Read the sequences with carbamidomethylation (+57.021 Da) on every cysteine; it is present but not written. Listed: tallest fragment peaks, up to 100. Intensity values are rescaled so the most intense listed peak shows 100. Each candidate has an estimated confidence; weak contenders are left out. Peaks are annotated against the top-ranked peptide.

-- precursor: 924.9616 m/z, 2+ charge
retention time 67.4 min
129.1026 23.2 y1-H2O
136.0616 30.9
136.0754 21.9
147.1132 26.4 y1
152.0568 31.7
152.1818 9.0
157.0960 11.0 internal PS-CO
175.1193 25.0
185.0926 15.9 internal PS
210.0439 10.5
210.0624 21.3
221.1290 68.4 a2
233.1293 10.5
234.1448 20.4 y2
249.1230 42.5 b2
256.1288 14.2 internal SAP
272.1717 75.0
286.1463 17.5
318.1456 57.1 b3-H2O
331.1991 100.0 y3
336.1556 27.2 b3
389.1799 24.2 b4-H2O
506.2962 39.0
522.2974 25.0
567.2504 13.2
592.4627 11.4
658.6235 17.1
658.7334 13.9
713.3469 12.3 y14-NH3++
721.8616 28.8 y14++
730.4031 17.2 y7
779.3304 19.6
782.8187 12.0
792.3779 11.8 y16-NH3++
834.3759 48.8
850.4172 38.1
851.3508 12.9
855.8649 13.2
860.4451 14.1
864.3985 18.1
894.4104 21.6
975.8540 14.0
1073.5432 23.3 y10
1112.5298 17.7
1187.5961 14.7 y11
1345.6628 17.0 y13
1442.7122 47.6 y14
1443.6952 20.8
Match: TFSAPSANSQQGTQLPSK (confidence 99%)
Modifications: none
Matched intensity: 49%
Protein match: Tropomodulin (unc-94, O01479)
Organism: Caenorhabditis elegans

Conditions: Species in the dataset: Caenorhabditis elegans and Homo sapiens. Cleavage enzyme: trypsin. Which instrument and fragmentation? Q Exactive HF and HCD.